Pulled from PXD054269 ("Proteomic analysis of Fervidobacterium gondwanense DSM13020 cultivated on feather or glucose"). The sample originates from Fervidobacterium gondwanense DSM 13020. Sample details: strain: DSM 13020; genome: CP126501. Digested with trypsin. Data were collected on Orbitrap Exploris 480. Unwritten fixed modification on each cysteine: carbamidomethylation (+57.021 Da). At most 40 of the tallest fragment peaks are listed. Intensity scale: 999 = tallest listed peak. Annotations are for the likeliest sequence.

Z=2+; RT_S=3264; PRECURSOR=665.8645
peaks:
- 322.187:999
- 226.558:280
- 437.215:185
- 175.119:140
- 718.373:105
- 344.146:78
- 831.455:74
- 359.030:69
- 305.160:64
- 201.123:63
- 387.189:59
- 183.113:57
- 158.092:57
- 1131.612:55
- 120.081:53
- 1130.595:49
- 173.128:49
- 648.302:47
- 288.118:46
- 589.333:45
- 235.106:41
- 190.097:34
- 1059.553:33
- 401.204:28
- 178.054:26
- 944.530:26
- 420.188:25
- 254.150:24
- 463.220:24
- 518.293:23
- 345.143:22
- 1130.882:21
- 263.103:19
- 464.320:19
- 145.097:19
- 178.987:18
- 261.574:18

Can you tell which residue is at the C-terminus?
Residue: lysine (K).

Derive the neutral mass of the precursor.
M = (m/z − 1.00728) × 2 = 1329.714 Da.

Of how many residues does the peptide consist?
13 residues.

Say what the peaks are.
a2 at 173.128; b2-H2O at 183.113; b2 at 201.123; b3-H2O at 254.150; int. TAD at 288.118; b4 at 387.189; int. TADI at 401.204; y5 at 518.293; y6 at 589.333; y7 at 718.373; y8 at 831.455; y9 at 944.530; y10 at 1059.553; y11 at 1130.595

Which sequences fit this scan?
VTADIIEAGSNLK
Assignment confidence: almost certain, 99%

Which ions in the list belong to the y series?
y5, y6, y7, y8, y9, y10 and y11.

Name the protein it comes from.
D-3-phosphoglycerate dehydrogenase (SAMN02745226_00813, A0A1M7SE84), residues 53 to 65.